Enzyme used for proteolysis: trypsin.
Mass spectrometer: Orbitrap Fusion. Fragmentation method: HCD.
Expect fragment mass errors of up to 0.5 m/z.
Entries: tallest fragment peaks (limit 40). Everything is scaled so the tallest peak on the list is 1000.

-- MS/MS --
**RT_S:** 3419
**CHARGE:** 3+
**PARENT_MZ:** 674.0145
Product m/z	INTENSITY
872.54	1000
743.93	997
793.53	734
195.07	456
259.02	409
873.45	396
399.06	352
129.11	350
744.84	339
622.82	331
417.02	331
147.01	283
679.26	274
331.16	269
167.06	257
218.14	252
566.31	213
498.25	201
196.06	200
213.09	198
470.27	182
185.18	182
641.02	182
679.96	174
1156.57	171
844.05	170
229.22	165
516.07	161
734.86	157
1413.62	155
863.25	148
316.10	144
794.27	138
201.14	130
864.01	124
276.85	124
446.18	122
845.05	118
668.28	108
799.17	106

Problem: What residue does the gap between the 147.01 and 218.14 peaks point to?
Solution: Gap: 71.13 | Match: alanine (A) | Residue mass: 71.04

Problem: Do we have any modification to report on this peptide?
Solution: Yes. The peptide carries the following: oxidation on M2.

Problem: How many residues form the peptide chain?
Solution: 18 amino acid residues.

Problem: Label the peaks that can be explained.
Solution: 147.01 -> y1 +K | 218.14 -> y2 +A | 331.16 -> y3 +I | 446.18 -> y4 +D | 566.31 -> y10++ | 622.82 -> y11++ +L | 679.26 -> y12++ +L | 743.93 -> y13++ +E | 793.53 -> y14++ +V | 844.05 -> y15++ +T | 872.54 -> y16++ +G | 276.85 -> b2 +EM[Oxidation] | 129.11 -> y1-H2O | 201.14 -> y2-NH3 | 734.86 -> y13-H2O++ | 259.02 -> b2-H2O | 316.10 -> b3-H2O | 417.02 -> b4-H2O | 516.07 -> y9++ or b5-H2O | 668.28 -> parent-H2O+++

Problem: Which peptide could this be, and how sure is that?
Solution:
* EM[Oxidation]GTVELLTREGEIDIAK (99%)

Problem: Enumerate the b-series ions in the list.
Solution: b2.